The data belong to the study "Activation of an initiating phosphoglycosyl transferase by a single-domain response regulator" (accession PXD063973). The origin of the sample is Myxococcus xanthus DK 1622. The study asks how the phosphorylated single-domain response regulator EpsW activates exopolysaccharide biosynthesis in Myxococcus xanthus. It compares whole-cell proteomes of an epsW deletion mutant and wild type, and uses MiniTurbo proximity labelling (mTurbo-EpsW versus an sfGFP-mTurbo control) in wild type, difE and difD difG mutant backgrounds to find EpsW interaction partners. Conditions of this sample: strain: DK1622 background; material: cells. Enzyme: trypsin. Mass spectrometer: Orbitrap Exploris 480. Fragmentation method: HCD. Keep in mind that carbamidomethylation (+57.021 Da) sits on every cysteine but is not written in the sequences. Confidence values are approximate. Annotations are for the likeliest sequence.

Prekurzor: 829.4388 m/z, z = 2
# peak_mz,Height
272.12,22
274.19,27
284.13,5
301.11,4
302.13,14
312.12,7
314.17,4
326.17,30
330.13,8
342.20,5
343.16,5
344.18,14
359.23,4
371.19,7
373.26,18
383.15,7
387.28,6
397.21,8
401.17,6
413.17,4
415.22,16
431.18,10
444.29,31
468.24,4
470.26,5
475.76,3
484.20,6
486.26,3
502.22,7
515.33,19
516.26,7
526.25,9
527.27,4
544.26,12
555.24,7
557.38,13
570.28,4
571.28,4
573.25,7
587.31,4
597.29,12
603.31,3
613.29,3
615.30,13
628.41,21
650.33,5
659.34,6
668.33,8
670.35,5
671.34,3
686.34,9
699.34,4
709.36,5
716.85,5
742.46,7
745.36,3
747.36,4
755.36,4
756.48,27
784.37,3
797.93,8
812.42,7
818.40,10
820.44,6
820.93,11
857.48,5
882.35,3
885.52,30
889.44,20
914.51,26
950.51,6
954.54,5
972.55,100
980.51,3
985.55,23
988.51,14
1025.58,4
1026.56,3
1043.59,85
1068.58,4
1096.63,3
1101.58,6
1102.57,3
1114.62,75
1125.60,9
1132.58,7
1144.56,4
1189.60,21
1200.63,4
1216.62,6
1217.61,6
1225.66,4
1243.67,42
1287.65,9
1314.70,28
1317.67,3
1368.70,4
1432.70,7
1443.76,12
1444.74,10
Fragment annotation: 274.19 -> y2, 373.26 -> y3, 444.29 -> y4, 557.38 -> y5, 628.41 -> y6, 756.48 -> y7, 885.52 -> y8, 972.55 -> y9, 1043.59 -> y10, 1114.62 -> y11, 1243.67 -> y12, 1314.70 -> y13, 344.18 -> b3, 415.22 -> b4, 544.26 -> b5, 615.30 -> b6, 686.34 -> b7, 954.54 -> y9-H2O, 1025.58 -> y10-H2O, 1026.56 -> y10-NH3, 1225.66 -> y12-H2O, 326.17 -> b3-H2O, 397.21 -> b4-H2O, 526.25 -> b5-H2O, 597.29 -> b6-H2O, 668.33 -> b7-H2O, 755.36 -> b8-H2O, 587.31 -> a6, 820.44 -> precursor-H2O 2+, 820.93 -> precursor-NH3 2+, 272.12 -> int. AEA, 284.13 -> int. TEA-H2O, 302.13 -> int. TEA, 312.12 -> int. EAE-H2O, 330.13 -> int. EAE, 401.17 -> int. EAEA, 431.18 -> int. TEAE
Suggested sequence: LTEAEAASEQALAVVR
Assignment confidence: near certain
PTMs: none
Mass error: -3.1 ppm
Explained intensity: 63%
Cleavages seen: 12 of 15
Protein's organism: Myxococcus xanthus
Neutral mass: 1656.863 Da
Order not fixed by the main ion series: L1-E3, V15-R16
Another precursor seems to contribute: LLDQGM(+15.99)AGDNIGALVR, charge 2, m/z 829.93; its peaks: 342.20 -> b3, 470.26 -> b4, 515.33 -> y5, 857.48 -> y8, 914.51 -> y9, 985.55 -> y10, 1132.58 -> y11, 1189.60 -> y12